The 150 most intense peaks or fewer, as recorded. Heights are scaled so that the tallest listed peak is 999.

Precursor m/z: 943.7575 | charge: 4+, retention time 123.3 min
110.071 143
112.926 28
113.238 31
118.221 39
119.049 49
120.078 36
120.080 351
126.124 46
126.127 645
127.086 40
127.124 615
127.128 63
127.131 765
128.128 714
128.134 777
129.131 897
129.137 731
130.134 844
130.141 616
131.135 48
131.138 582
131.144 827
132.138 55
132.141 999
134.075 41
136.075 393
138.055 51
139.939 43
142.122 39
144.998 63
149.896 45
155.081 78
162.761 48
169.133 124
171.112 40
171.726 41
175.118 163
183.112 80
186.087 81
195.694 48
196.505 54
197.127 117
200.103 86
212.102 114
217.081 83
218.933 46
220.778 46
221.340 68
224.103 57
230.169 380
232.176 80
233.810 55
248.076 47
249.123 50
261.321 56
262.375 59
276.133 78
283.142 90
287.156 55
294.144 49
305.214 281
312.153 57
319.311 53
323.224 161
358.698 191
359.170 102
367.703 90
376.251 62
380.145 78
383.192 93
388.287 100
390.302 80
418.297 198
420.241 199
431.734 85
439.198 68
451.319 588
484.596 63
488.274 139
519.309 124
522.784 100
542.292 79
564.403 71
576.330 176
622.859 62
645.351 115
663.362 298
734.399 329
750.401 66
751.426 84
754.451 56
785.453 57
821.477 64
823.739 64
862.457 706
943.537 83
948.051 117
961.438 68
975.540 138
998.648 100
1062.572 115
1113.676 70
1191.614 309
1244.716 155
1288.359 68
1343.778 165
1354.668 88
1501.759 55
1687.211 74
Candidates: {"(tmtpro)-DVGSAQLSEYFQTFGPVANIVMDK(tmtpro)DK(tmtpro)": "high, 99%"}
Modifications: a TMTpro tag on the N-terminus, a TMTpro tag on K24 and a TMTpro tag on K26 | Formula: C151[13C]21H270N34[15N]6O51S | Calculated monoisotopic mass: 3771.0011 Da | Precursor mass error: -0.1 ppm | Matched intensity: 77% | Backbone bonds with an ion: 18 of 25 | Protein: Speckle targeted PIP5K1A-regulated poly(A) polymerase (Tut1, Q8R3F9) | Position in protein: 66-91 | Taxon: Mus musculus
Explained peaks:
y1 451.319
y3 998.648
y4 1113.676
y5 1244.716
y5(2+) 622.859
y6 1343.778
y9(2+) 821.477
y12(2+) 948.051
b1 420.241
b2 519.309
b3 576.330
b4 663.362
b5 734.399
b6 862.457
b7 975.540
b8 1062.572
b9 1191.614
b10 1354.668
b11 1501.759
b4-H2O 645.351
int GP-CO 127.086
int GP 155.081
int PV-CO 169.133
int VA 171.112
int AN 186.087
int PV 197.127
int AQ 200.103
int SE 217.081
int TF 249.123
int FQ 276.133
int SEY 380.145
int YFQ 439.198
imm(F) 120.080
imm(Y) 136.075
whole tag 305.214
reporter ion 126.124
reporter ion 126.127
reporter ion 127.124
reporter ion 127.128
reporter ion 127.131
reporter ion 128.128
reporter ion 128.134
reporter ion 129.131
reporter ion 129.137
reporter ion 130.134
reporter ion 130.141
reporter ion 131.135
reporter ion 131.138
reporter ion 131.144
reporter ion 132.138
reporter ion 132.141

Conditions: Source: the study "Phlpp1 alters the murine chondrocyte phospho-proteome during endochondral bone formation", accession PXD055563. Taxonomy: Mus musculus. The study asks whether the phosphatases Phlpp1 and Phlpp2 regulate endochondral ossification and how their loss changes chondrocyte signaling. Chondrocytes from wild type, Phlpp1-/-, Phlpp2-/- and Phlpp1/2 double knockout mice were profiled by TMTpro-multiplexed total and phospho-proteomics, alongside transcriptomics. Sample conditions: material: chondrocytes; extract: total protein (unenriched); fraction: 12. Proteins were cut into peptides with trypsin. Spectrometer: Orbitrap Fusion Lumos.